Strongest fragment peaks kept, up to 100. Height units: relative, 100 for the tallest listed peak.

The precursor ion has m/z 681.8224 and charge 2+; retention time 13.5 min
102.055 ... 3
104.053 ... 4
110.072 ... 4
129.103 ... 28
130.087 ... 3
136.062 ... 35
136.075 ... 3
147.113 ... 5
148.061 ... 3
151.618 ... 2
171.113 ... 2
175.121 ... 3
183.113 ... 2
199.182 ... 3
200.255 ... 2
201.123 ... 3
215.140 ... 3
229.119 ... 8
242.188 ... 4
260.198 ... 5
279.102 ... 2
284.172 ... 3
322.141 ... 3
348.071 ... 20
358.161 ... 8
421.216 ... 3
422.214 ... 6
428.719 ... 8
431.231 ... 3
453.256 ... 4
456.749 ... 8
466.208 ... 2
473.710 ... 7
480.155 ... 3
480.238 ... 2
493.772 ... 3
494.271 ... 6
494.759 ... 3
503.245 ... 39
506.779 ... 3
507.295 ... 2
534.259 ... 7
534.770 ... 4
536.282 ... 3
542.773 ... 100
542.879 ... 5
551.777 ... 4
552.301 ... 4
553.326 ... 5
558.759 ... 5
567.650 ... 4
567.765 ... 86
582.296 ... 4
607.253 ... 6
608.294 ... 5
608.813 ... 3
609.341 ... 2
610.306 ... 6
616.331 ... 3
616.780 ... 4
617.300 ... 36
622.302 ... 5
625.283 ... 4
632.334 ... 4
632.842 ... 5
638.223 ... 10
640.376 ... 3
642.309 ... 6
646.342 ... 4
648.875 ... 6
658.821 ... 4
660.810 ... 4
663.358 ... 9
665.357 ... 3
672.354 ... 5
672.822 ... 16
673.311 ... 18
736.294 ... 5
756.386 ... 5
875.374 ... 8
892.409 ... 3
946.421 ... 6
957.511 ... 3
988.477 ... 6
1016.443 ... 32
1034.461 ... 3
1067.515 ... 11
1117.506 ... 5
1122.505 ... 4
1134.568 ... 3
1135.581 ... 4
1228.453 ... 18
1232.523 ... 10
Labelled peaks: {"y1 +E": 148.061, "y2 +M": 279.102, "y5 +RGD": 607.253, "y6 +E": 736.294, "y8++ +IR": 503.245, "y9++ +E": 567.765, "y10++ +D": 625.283, "b2 +LD": 229.119, "b3 +E": 358.161, "b6 +IRE": 756.386, "b7++ +R": 456.749, "b9++ +GD": 542.773, "b10++ +M": 608.294, "y7-NH3": 875.374, "y9-NH3": 1117.506, "y9-H2O++": 558.759, "y10-NH3": 1232.523, "b5-H2O": 609.341, "b9-NH3": 1067.515, "b9-NH3++": 534.259, "a2": 201.123, "precursor-H2O++": 672.822, "precursor-NH3++": 673.311, "immonium E": 102.055, "immonium M": 104.053}
Call: LDEIRERGDME (low); else IDELRERGDME (low)

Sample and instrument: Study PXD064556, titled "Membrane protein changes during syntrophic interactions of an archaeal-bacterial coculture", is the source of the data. Organisms in this study: Nitratidesulfovibrio vulgaris str. Hildenborough and Methanococcus maripaludis S2. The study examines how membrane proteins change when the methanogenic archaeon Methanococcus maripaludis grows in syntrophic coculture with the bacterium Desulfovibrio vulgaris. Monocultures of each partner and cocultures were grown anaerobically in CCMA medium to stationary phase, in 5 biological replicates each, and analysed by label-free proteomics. Sample details: treatment: monoculture; material: whole cells; medium: CCMA medium, anaerobic, 37 °C; time: stationary phase. Proteins were subjected to digestion with trypsin. Instrument: Orbitrap Exploris 480, HCD.